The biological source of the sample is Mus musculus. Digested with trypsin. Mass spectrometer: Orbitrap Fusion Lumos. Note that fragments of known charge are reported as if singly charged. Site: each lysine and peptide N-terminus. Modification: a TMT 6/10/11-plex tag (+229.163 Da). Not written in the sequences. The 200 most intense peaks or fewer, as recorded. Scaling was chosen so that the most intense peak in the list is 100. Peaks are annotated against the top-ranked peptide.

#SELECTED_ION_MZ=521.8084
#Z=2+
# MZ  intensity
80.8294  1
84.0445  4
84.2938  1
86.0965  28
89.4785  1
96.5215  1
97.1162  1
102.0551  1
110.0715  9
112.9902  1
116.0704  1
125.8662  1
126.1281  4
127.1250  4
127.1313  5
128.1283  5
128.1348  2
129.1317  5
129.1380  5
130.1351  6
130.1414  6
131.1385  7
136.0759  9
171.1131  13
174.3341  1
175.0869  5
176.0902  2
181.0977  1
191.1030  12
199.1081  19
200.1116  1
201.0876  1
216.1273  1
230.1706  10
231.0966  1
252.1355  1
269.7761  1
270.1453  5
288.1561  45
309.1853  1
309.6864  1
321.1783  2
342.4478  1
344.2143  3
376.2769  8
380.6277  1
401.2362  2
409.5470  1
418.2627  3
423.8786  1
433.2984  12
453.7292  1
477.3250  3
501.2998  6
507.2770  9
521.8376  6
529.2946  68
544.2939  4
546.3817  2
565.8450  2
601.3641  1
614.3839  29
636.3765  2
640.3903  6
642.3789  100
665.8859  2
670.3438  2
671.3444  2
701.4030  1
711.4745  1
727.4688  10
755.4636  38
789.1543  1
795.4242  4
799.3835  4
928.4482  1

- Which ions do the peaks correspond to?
  191.1030 -> y2 +TA | 288.1561 -> y3 +P | 344.2143 -> b2 +GG | 401.2362 -> b3 +G | 529.2946 -> b4 +Q | 642.3789 -> b5 +I | 755.4636 -> b6 +I | 270.1453 -> y3-H2O | 501.2998 -> a4 | 614.3839 -> a5 | 727.4688 -> a6 | 171.1131 -> internal-PT-CO | 181.0977 -> internal-PT-H2O | 199.1081 -> internal-PT | 84.0445 -> Imm-Q-NH3 | 86.0965 -> Imm-L/I | 230.1706 -> cleaved tag | 126.1281 -> tag reporter | 127.1250 -> tag reporter | 127.1313 -> tag reporter | 128.1283 -> tag reporter | 128.1348 -> tag reporter | 129.1317 -> tag reporter | 129.1380 -> tag reporter | 130.1351 -> tag reporter | 130.1414 -> tag reporter | 131.1385 -> tag reporter | 200.1116 -> internal-PT iso1

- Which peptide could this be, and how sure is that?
  GGGQIIPTA
Confidence: almost certain, 98%
Close rivals: -

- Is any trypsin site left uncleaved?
  No.